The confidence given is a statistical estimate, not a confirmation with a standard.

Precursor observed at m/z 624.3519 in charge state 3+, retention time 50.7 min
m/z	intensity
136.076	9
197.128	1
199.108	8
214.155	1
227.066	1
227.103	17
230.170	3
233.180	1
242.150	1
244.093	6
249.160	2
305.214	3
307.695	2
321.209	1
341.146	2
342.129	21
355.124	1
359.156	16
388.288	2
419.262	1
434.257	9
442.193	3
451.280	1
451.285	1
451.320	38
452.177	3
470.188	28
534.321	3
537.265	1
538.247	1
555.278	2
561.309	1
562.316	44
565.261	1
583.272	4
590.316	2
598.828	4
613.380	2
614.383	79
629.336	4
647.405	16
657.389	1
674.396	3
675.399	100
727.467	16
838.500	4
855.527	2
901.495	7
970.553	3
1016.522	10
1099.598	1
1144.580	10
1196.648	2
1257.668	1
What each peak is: 136.076: imm(Y) | 199.108: int. PE-CO | 214.155: int. QI-CO | 227.103: int. PE | 242.150: int. QI | 244.093: int. DQ | 305.214: intact tag | 307.695: y2++ | 342.129: int. PED | 434.257: b1 | 451.320: y1 | 470.188: int. PEDQ | 534.321: a2 | 562.316: b2 | 583.272: int. PEDQL | 590.316: y7-NH3++ | 598.828: y7++ | 614.383: y2 | 647.405: a3 | 657.389: b3-H2O | 675.399: b3 | 727.467: y3 | 838.500: y4-NH3 | 855.527: y4 | 901.495: b5 | 970.553: y5 | 1016.522: b6 | 1099.598: y6 | 1144.580: b7 | 1196.648: y7 | 1257.668: b8
Hits:
1. [+304.2071]-EQIPEDQLYK[+304.2071] - very high, 99%
Theoretical neutral mass: 1870.0333 Da
Error: +0.3 ppm
Organism: Mus musculus
Precursor neutral mass: 1870.034 Da
Residues whose order the peaks leave open: none

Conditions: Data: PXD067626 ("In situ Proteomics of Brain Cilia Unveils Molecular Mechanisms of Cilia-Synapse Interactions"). Biological source: Mus musculus. Proximity biotinylation with an Arl13b-TurboID knock-in mouse was used to map the proteome of primary cilia in brain and compare it with kidney cilia. Streptavidin-enriched biotinylated proteins from TurboID and control tissues were quantified by multiplexed TMTpro proteomics after high-pH fractionation. Sample conditions: extract: streptavidin-enriched biotinylated proteins; fraction: fraction 4. Protein digestion was performed with trypsin. Fragmentation was done with HCD.